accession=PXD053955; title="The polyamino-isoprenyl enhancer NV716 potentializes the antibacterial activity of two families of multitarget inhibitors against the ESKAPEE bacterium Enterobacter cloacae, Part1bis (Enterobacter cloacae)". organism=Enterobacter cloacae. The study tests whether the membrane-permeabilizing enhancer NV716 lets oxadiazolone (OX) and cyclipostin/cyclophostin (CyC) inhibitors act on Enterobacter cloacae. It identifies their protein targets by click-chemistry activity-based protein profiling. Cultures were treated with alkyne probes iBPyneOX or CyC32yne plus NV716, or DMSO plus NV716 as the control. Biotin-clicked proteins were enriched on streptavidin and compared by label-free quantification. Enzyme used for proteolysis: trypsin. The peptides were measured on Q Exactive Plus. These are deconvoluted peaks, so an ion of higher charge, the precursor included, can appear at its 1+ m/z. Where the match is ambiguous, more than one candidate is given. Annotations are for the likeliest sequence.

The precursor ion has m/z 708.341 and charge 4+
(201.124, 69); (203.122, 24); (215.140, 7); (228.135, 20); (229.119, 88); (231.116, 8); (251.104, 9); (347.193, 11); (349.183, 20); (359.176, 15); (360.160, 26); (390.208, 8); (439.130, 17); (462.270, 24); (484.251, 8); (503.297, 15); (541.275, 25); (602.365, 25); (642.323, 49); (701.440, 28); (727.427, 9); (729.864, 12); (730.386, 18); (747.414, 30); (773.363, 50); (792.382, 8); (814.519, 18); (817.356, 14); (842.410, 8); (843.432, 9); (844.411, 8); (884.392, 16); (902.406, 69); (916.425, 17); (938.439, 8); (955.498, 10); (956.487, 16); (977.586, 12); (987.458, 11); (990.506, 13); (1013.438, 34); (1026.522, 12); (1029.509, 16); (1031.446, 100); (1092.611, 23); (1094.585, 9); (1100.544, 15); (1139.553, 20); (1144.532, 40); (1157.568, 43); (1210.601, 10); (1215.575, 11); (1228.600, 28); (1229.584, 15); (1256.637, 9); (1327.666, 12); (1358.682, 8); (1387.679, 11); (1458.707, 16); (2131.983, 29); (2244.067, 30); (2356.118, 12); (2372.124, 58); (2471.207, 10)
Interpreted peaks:
y3: 347.19
y4: 484.25
y5: 541.28
y6: 642.32
y7: 773.36
y8: 902.41
y9: 1031.45
y10: 1144.53
y11: 1215.58
y20: 2244.07
y21: 2372.12
y22: 2471.21
b2: 229.12
b3: 360.16
b18^2: 1029.51
y8-H2O: 884.39
y9-H2O: 1013.44
a2: 201.12
internal-MV-CO: 203.12
internal-VQ: 228.14
internal-MV: 231.12
internal-MVQ: 359.18
Best match: VEMVQIVRPETSMDALEEMTGHAEK (0.99)
Monoisotopic mass: 2829.3347 Da
Explained intensity: 55%
Bonds covered: 13 of 24
Protein's organism: Enterobacter cloacae
Precursor neutral mass: 2829.335 Da